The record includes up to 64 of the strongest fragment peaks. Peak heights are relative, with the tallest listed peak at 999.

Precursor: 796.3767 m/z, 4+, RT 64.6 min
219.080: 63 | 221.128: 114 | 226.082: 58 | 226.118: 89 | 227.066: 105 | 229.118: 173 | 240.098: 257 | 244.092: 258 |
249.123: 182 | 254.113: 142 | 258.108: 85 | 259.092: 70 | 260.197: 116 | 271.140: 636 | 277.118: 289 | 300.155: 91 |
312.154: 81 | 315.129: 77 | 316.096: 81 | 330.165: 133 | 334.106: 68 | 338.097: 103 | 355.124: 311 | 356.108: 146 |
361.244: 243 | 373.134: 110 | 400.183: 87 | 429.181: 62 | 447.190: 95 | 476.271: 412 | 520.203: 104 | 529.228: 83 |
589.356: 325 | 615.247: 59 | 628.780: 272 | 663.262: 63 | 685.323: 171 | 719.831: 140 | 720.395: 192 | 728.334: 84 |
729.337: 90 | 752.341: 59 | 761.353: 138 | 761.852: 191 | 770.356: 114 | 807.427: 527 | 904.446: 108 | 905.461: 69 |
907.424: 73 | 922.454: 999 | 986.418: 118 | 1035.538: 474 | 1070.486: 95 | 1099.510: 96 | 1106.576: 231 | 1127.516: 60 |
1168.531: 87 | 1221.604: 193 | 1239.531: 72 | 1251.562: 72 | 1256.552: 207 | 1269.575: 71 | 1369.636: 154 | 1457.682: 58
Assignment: NGVEEIQHYGELSTFEQDALDSMLDTLK, 99%
Molecular formula: C137H212N34O51S | Matched intensity: 83% | From protein: Malate dehydrogenase (mdh, B6EL39) | Location: 273-300 | Observed mass: 3181.478 Da | Order taken from the database: N1-V3, I6-H8, S13-Q17, L27-K28
Ion assignments: int(SM) = 219.08 | int(TF-28) = 221.13 | int(VE) = 229.12 | int(EQ-18) = 240.10 | int(QD) = 244.09 | int(TF) = 249.12 | b3-17 = 254.11 | int(EQ) = 258.11 | int(EE) = 259.09 | y2 = 260.20 | b3 = 271.14 | int(FE) = 277.12 | int(GEL) = 300.16 | int(ELS-18) = 312.15 | int(QDA) = 315.13 | int(DSM-18) = 316.10 | int(ELS) = 330.17 | int(DSM) = 334.11 | int(EQD-18) = 355.12 | y3 = 361.24 | int(EQD) = 373.13 | b4 = 400.18 | int(LDSM) = 447.19 | y4 = 476.27 | int(FEQD) = 520.20 | b5 = 529.23 | y5 = 589.36 | b11^2+ = 628.78 | b12^2+ = 685.32 | b13-18^2+ = 719.83 | y6 = 720.40 | y7 = 807.43 | y8-18 = 904.45 | b8 = 907.42 | y8 = 922.45 | y9 = 1035.54 | b9 = 1070.49 | a10 = 1099.51 | y10 = 1106.58 | b10 = 1127.52 | y11 = 1221.60 | b11-17 = 1239.53 | b11 = 1256.55 | b12 = 1369.64

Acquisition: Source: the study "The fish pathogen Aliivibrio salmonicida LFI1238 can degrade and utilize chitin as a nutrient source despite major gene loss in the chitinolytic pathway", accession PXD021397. Source species: Aliivibrio salmonicida LFI1238. Conditions of this sample: strain: LFI1238; medium: minimal medium with 1% beta-chitin as sole carbon source; time: mid-exponential phase. Proteins were digested with trypsin. Spectra were recorded on Q Exactive using HCD fragmentation.